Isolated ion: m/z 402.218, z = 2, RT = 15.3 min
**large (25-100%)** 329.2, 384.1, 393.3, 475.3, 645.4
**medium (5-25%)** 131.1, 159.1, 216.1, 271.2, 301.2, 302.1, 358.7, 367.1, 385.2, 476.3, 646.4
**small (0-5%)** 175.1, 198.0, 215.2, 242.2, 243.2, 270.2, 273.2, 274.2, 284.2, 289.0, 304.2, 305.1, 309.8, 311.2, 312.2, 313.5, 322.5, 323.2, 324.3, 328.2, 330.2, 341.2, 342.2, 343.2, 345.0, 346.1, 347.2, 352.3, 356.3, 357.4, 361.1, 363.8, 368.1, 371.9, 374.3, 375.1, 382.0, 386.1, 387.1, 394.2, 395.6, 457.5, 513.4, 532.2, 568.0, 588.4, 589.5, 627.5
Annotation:
  475.3 y5
  588.4 y6 +L
  645.4 y7 +G
  323.2 y7 2+
  358.7 y8 2+ +A
  159.1 b2 +SA
  216.1 b3 +G
  329.2 b4 +L
  311.2 b4-H2O
  131.1 a2
  301.2 a4
  393.3 precursor-H2O 2+
  476.3 y5 iso1
  646.4 y7 iso1
Possible identities: {"SAGLPSSGK": "99%"}
Molecular formula: C33H58N10O13; Bonds covered: 4 of 8

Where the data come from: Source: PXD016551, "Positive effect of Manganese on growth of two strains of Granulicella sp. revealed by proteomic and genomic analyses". The analysed material came from Granulicella sp. Sample details: strain: WH15; genome: CP042596; material: cells (cytosolic protein extract); time: day 4 of growth; medium: PSYL5 medium. The digest was prepared with trypsin. Spectra were acquired by CID fragmentation; the instrument was LTQ Orbitrap Velos. Fragments were measured at unit resolution, so match them within 0.5 m/z.